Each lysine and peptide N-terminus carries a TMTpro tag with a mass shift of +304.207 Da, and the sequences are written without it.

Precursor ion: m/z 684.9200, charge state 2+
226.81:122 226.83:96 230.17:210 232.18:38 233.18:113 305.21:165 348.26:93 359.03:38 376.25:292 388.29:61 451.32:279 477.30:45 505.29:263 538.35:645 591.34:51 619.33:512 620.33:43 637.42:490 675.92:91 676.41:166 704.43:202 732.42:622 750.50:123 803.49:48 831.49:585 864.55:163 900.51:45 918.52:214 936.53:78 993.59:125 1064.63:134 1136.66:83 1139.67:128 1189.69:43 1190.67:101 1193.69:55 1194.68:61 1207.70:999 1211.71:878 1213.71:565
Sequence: AENIVSK
Match confidence: 99%
Molecular formula: C48[13C]14H107N11[15N]4O18 | Intensity explained: 58% | Bonds covered: 6 of 6 | Protein match: Putative N-acetylneuraminic acid synthetase (neuB, Q6MMF1) | Position in protein: 41-47 | Organism: Bdellovibrio bacteriovorus | Neutral mass: 1367.825 Da
Peak labels: 305.21 cleaved tag, 348.26 a1, 376.25 b1, 451.32 y1, 477.30 a2, 505.29 b2, 538.35 y2, 591.34 a3, 619.33 b3, 637.42 y3, 675.92 p-H2O^2, 676.41 p-NH3^2, 704.43 a4, 732.42 b4, 750.50 y4, 803.49 a5, 831.49 b5, 864.55 y5, 900.51 b6-H2O, 918.52 b6, 993.59 y6

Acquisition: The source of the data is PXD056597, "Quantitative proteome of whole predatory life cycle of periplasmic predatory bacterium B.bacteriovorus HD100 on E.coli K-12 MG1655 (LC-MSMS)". Material from Bdellovibrio bacteriovorus HD100 was analysed. Sample conditions: strain: HD100 and K-12 MG1655; material: cell pellet; genotype: wild type; medium: Ca/HEPES buffer. Protein digestion was performed with trypsin. Source instrument: Orbitrap Fusion Lumos.